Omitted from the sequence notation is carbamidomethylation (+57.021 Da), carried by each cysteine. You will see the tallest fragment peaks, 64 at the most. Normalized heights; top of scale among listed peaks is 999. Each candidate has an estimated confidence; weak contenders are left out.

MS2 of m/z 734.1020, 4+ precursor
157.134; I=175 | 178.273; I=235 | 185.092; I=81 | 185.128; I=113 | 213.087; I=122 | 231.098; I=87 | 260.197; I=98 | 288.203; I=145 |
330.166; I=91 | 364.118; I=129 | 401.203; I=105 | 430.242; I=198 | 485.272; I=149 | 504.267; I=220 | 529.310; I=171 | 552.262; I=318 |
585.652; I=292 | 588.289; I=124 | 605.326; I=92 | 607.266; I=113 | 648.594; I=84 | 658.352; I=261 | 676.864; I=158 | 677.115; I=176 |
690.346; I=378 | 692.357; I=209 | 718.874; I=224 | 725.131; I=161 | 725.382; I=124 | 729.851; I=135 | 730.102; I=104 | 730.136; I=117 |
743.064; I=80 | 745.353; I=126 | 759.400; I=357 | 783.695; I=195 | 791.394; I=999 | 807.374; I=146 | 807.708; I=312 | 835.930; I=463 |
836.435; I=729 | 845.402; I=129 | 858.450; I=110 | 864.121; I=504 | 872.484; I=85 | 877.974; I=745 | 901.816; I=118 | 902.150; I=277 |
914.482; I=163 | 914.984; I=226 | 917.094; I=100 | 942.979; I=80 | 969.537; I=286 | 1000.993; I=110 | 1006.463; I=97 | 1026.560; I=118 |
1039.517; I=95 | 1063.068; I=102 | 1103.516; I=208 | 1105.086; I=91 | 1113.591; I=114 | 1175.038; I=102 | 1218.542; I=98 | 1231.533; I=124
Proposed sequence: ALTDLADSM(ox)DDVPHPNASAVSSRHPWK
Probability: 90%
Modifications: oxidation on M9; Chemical formula: C125H193N37O43S; Error: +0.5 ppm; Intensity explained: 26%; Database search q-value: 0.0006; Order not fixed by the main ion series: A1-L2, T3-D4, S8-D10, D11-V12, P13-H14, P15-H24, P25-K27
Identified fragments:
| m/z | ion |
|---|---|
| 836.44 | y15^2+ iso1 |
| 835.93 | y15^2+ |
| 807.71 | y22^3+ iso1 |
| 718.87 | y13^2+ |
| 430.24 | y3 |
| 783.70 | y21^3+ |
| 157.13 | a2 |
| 807.37 | y22^3+ |
| 729.85 | parent-NH3^4+ |
| 745.35 | y20^3+ |
| 185.13 | b2 |
| 401.20 | b4 |
| 730.10 | parent-NH3^4+ iso1 |
| 1175.04 | y21^2+ |
| 917.09 | y25^3+ |
| 942.98 | y17^2+ |

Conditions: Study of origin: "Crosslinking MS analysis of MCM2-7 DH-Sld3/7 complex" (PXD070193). This one is from Saccharomyces cerevisiae. Crosslinking mass spectrometry was used to check the 3D organisation of the phosphorylated MCM2-7 double hexamer bound to Sld3-Sld7, especially the flexible Sld3/7 regions, in support of cryo-EM models. A single BS3-crosslinked preparation was digested and fractionated by size exclusion chromatography, and each fraction was analysed by LC-MS/MS, with some fractions injected twice. The sample: run type: fraction series; material: purified MCM2-7 double hexamer-Sld3/Sld7 protein complex; treatment: BS3 crosslinking; dose: 5 mM BS3; extract: tryptic peptides, size exclusion enriched crosslinked peptides; fraction: SEC fraction 8. The proteins underwent trypsin digestion. Instrument | Orbitrap Fusion Lumos.